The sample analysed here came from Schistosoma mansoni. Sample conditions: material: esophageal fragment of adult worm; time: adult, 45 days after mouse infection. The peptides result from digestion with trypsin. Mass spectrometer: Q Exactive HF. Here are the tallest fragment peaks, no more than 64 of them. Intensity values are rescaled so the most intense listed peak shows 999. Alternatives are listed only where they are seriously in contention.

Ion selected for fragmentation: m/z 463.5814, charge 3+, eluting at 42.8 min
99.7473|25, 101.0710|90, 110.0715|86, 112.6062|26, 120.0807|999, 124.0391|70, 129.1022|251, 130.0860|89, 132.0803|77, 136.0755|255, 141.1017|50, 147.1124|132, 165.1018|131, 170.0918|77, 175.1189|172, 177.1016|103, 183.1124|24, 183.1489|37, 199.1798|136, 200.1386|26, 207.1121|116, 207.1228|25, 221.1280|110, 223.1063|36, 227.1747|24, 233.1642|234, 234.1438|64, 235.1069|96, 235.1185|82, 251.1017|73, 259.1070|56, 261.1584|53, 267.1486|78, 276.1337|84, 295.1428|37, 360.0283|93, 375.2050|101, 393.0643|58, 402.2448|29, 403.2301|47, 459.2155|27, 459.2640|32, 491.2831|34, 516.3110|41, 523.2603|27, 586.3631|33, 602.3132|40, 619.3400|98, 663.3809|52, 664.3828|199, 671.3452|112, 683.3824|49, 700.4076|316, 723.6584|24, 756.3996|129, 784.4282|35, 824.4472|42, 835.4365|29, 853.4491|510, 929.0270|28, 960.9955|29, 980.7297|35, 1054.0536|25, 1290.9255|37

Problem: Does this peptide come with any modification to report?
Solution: No, none.

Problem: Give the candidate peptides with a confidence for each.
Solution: {"LFFQPHQSGLSK": "confident, 99%"}

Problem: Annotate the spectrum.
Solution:
m/z 147.1124: y1 +K
m/z 234.1438: y2 +S
m/z 491.2831: y5 +SGL
m/z 619.3400: y6 +Q
m/z 756.3996: y7 +H
m/z 853.4491: y8 +P
m/z 261.1584: b2 +LF
m/z 129.1022: y1-H2O
m/z 130.0860: y1-NH3
m/z 602.3132: y6-NH3
m/z 835.4365: y8-H2O
m/z 233.1642: a2
m/z 101.0710: Q immonium
m/z 110.0715: H immonium
m/z 120.0807: F immonium

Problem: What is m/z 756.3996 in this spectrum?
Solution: The ion observed at m/z 756.3996 is y7. It represents the last 7 residues (HQSGLSK), charge 1+.

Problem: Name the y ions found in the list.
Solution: y1, y2, y5, y6, y7 and y8.